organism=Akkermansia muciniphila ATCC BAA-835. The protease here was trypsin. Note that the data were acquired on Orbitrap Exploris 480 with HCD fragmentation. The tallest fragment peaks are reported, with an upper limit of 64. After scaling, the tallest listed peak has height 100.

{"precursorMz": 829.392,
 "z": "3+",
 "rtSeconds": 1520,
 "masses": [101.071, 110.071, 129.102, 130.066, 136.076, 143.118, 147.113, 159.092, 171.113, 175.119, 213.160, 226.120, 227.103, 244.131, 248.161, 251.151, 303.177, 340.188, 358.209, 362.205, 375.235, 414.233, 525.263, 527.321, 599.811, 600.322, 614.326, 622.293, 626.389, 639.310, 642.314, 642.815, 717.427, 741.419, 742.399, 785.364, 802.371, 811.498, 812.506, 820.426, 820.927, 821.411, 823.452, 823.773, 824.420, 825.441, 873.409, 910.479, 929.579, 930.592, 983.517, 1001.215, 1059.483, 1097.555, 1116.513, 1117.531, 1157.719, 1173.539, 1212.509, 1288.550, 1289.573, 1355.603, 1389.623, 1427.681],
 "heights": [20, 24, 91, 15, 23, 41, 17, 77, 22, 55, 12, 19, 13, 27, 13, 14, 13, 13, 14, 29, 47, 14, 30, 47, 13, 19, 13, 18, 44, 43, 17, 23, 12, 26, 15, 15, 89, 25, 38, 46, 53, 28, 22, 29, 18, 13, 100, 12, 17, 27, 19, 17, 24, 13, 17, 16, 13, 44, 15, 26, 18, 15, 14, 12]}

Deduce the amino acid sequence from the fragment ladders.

Neutral mass 2485.154 Da (precursor m/z 829.392, 3+).

Series: y; read from: C-terminus; start: water plus a proton (19.018):
y1 147.113: +128.095 = K
y2 248.161: +101.048 = T
y3 362.205: +114.044 = N
y4 525.263: +163.058 = Y
y5 639.310: +114.047 = N
y6 802.371: +163.061 = Y
y7 873.409: +71.038 = A
y8 1059.483: +186.074 = W
y9 1116.513: +57.030 = G
y10 1173.539: +57.026 = G
y11 1288.550: +115.011 = D
Last y ion to MH+: 1197.61 = an unassigned stretch

b series, read from the N-terminus, starting from a proton (1.007):
b2 171.113: +170.106 = a gap that fits A + V, or G + L/I (order open)
b4 414.233: +243.120 = a gap that fits D + K, or G + W, or R + S (order open)
b5 527.321: +113.088 = L/I
b6 626.389: +99.068 = V
b7 741.419: +115.030 = D
b9 983.517: +242.098 = a gap that fits N + Q (order open)
b10 1097.555: +114.038 = N
b 1427.681: +330.126 = an unassigned stretch

Joining the ladders at b 1097.555 and y 1288.550: 101.06 = T

From these steps alone: <170.106><243.120>LVD<242.098>NTDGGWAYNYNTK. L stands for leucine or isoleucine, which have the same mass.

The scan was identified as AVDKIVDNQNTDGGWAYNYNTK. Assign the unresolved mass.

The gap of 170.106 is AV, calculated 170.106.
The gap of 243.120 is DK, calculated 243.122.
The gap of 242.098 is NQ, calculated 242.102.
Total: 2485.151 Da calculated, 2485.154 Da from the precursor.

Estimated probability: 99%
Fragment ions: 147.113 (y1), 248.161 (y2), 362.205 (y3), 525.263 (y4), 639.310 (y5), 802.371 (y6), 873.409 (y7), 1059.483 (y8), 1116.513 (y9), 1173.539 (y10), 1288.550 (y11), 1389.623 (y12), 171.113 (b2), 414.233 (b4), 527.321 (b5), 626.389 (b6), 741.419 (b7), 983.517 (b9), 1097.555 (b10), 599.811 (b11^2+), 1427.681 (b14), 129.102 (y1-H2O), 622.293 (y5-NH3), 143.118 (a2), 213.160 (int. IV), 244.131 (int. DK), 101.071 (immonium Q), 136.076 (immonium Y), 159.092 (immonium W)